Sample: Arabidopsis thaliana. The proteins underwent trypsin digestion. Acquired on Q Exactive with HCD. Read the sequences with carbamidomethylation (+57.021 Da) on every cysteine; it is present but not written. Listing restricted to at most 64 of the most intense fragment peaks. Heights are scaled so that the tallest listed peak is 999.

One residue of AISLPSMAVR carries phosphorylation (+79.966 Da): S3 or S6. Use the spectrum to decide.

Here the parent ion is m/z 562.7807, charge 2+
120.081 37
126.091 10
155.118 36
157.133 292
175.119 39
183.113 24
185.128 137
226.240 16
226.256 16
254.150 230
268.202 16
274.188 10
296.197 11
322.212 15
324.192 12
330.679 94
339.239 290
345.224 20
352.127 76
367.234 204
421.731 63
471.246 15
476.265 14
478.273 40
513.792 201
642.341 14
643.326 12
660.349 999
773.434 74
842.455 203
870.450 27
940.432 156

The fragment evidence, y6(2+) at 330.679, b3 at 352.127 and y6 at 660.349, agrees with S3 but not with S6. The site turns out to be S3: AIS[+79.9663]LPSMAVR.

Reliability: high
Interpreted peaks:
660.35: y6
157.13: a2
254.15: b3-H3PO4
367.23: b4-H3PO4
842.46: y8-H3PO4
513.79: precursor-H3PO4(2+)
940.43: y8
185.13: b2
330.68: y6(2+)
352.13: b3
773.43: y7
421.73: y8-H3PO4(2+)
478.27: y9-H3PO4(2+)
175.12: y1
345.22: y3
476.27: y4
642.34: y6-H2O
643.33: y6-NH3
274.19: y2